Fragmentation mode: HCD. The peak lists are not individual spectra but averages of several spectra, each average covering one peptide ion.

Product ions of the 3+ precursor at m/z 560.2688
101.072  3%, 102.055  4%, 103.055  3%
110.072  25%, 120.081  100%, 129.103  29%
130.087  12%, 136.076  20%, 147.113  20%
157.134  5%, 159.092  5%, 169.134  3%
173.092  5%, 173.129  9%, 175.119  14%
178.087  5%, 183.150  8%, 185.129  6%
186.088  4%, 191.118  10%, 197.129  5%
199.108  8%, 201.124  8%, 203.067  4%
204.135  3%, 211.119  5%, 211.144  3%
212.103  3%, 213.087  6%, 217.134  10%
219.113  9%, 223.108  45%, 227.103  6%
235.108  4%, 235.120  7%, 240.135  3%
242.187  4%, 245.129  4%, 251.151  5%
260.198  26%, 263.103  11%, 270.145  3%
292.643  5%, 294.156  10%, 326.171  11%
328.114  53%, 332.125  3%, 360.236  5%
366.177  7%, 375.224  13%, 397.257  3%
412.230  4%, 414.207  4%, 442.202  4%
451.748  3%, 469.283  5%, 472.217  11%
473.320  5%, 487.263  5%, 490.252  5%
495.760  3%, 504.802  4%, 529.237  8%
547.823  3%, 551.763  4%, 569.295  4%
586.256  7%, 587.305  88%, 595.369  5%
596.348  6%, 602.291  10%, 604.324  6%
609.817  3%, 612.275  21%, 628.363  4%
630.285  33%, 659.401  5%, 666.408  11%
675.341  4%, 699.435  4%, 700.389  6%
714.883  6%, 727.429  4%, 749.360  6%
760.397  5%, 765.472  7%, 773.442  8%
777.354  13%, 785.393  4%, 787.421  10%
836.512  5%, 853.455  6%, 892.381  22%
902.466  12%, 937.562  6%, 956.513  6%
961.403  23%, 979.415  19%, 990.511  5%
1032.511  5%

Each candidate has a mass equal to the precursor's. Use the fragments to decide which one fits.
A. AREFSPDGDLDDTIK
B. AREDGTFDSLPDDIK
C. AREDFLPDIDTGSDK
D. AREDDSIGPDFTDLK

AREDGTFDSLPDDIK, labeled B. Series b and y, matched ions: 3 for A, 14 for B, 2 for C and 5 for D.

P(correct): 0.99
Assigned peaks:
- 120.081: imm F
- 587.305: y5
- 328.114: PDD internal
- 630.285: b6
- 129.103: y1-H2O
- 260.198: y2
- 961.403: b9-H2O
- 892.381: b8
- 612.275: b6-H2O
- 147.113: y1
- 979.415: b9
- 375.224: y3
- 777.354: b7
- 130.087: y1-NH3
- 263.103: FD internal
- 472.217: b4
- 326.171: LPD internal
- 787.421: y7
- 602.291: a6
- 294.156: y5++
- 173.129: SL-CO internal
- 201.124: SL internal
- 183.150: LP-CO internal
- 529.237: b5
- 749.360: a7
- 700.389: y6
- 213.087: PD internal
- 490.252: y4
- 211.119: b2-NH3
- 203.067: DS internal
- 102.055: imm E
- 235.108: FD-CO internal
- 242.187: y2-H2O
- 569.295: y5-H2O
- 211.144: LP internal